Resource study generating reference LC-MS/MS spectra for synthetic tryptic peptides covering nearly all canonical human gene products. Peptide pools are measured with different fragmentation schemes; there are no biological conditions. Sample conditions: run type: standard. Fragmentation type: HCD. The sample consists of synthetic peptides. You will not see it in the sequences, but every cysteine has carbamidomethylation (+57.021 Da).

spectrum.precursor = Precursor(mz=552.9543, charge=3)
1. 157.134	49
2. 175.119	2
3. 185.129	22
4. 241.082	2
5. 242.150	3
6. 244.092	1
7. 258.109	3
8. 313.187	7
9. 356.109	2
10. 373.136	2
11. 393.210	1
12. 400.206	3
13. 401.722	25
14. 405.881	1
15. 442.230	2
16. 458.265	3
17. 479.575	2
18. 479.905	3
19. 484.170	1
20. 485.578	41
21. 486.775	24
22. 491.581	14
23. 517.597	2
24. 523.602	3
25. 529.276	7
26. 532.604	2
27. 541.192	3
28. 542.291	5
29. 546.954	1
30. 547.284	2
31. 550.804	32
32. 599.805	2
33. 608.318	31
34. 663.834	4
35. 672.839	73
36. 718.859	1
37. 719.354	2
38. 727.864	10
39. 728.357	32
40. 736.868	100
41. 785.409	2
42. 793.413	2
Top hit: ALQEDQGLPCTRLR
Assignment confidence: very strong, 99%
Monoisotopic mass: 1655.8413 Da | Matched intensity: 87% | Bonds covered: 9 of 13 | Neutral mass: 1655.841 Da | Order not shown by the fragments: P9-L13
Fragment ions: 736.87 -> y12++; 672.84 -> y11++; 157.13 -> a2; 550.80 -> y9++; 728.36 -> y12-NH3++; 608.32 -> y10++; 401.72 -> y6++; 486.78 -> y8++; 185.13 -> b2; 491.58 -> y12+++; 727.86 -> y12-H2O++; 529.28 -> y13+++; 313.19 -> b3; 542.29 -> y9-NH3++; 663.83 -> y11-H2O++; 242.15 -> LQ internal; 258.11 -> QE internal; 458.27 -> y7++; 373.14 -> QED internal; 785.41 -> y6-NH3; 793.41 -> y13++; 547.28 -> p-NH3+++; 442.23 -> b4; 599.81 -> y10-NH3++; 175.12 -> y1; 546.95 -> p-H2O+++; 393.21 -> y6-NH3++; 244.09 -> DQ internal